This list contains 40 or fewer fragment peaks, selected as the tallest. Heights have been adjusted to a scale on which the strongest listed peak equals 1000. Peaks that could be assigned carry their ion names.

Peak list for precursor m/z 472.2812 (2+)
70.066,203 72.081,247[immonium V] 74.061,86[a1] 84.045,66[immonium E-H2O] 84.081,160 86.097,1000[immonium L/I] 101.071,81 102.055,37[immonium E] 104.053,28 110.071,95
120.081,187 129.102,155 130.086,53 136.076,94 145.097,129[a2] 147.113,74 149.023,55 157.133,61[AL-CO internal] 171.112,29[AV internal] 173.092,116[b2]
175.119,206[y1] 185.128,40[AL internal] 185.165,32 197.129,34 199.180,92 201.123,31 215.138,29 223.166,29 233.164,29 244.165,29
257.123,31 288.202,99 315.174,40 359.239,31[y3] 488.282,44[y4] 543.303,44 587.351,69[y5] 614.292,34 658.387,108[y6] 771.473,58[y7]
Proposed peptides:
- TALAVEIAR (0.99)
Modifications: none
Chemical formula: C41H74N12O13
Calculated monoisotopic mass: 942.5498 Da
Precursor mass error: -2.1 ppm
Matched intensity: 57%
Bonds covered: 6 of 8
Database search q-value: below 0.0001
Protein's organism: Schistosoma mansoni
Observed mass: 942.548 Da
Residues whose order the peaks leave open: T1-A2, I7-A8

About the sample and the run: organism=Schistosoma mansoni. Experimental condition: material: male head; time: adult, 45 days after mouse infection; sex: male. Proteins were proteolysed with trypsin.